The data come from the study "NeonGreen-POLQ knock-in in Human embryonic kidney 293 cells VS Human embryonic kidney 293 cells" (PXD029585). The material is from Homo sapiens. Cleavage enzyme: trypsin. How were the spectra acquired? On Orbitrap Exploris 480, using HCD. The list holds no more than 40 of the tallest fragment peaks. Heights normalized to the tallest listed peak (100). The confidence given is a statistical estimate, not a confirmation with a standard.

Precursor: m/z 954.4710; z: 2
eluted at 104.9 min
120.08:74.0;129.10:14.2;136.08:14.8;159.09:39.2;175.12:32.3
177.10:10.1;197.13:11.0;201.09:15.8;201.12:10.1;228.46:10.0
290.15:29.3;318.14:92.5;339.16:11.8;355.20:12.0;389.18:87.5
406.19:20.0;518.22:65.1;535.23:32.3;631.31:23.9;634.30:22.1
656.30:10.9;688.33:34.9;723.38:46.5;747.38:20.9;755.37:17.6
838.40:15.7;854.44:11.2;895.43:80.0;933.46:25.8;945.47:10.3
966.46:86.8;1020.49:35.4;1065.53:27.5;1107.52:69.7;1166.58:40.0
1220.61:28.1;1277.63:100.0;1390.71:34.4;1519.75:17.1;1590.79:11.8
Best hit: [+42.0106]-AGFAELGLSSWLVEQCR (confidence 0.99)
Modifications: acetylation on the N-terminus; Formula: C85H130N22O26S; Theoretical neutral mass: 1906.9247 Da; Explained intensity: 69%; Cleavages seen: 13 of 16; Protein's organism: Homo sapiens; Order not fixed by the main ion series: A1-F3, Q15-C16
Peak labels: 120.08: imm(F) | 159.09: imm(W) | 175.12: y1 | 201.09: int AE | 201.12: int LS | 290.15: a3 | 318.14: b3 | 389.18: b4 | 406.19: y3 | 518.22: b5 | 535.23: y4 | 631.31: b6 | 634.30: y5 | 688.33: b7 | 747.38: y6 | 933.46: y7 | 945.47: precursor-H2O++ | 1020.49: y8 | 1107.52: y9 | 1220.61: y10 | 1277.63: y11 | 1390.71: y12 | 1519.75: y13 | 1590.79: y14